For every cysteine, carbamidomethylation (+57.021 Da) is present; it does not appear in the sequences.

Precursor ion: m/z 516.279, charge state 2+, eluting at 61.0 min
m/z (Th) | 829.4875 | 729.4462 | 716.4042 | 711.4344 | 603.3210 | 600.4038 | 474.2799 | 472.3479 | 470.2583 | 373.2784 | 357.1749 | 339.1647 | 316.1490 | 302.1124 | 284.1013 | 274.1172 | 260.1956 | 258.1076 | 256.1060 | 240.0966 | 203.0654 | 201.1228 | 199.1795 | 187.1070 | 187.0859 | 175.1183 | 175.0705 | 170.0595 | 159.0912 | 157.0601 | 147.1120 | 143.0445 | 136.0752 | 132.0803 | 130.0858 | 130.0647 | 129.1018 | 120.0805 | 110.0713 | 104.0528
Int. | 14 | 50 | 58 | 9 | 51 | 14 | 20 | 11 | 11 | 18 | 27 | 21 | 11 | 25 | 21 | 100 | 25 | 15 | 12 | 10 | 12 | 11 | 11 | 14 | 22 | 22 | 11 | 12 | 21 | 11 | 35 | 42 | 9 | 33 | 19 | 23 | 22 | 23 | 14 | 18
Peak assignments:
| m/z | ion |
|---|---|
| 175.12 | y1 +R |
| 474.28 | y3 +WL |
| 603.32 | y4 +E |
| 716.40 | y5 +I |
| 829.49 | y6 +I |
| 203.07 | b2 +SD |
| 316.15 | b3 +I |
| 175.07 | a2 |
| 159.09 | Imm-W |
Putative IDs:
1. SDIIEWLR | 95%
Theoretical neutral mass: 1030.5447 Da
Explained intensity: 24%
Cleavages seen: 5 of 7
Measured neutral mass: 1030.543 Da
Another precursor seems to contribute: DWEQVLLK, 2+, precursor 515.78. Ions: y1 147.11, y2 260.20, b2 302.11, y3 373.28, y4 472.35, y5 600.40, y6 729.45

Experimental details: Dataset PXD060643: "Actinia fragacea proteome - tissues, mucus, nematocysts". Sample species: Actinia fragacea. Conditions of this sample: extract: SDT buffer protein extract, trypsin digest. Peptides were generated by digestion with trypsin. MS2 spectra: HCD, acquired on Q Exactive HF.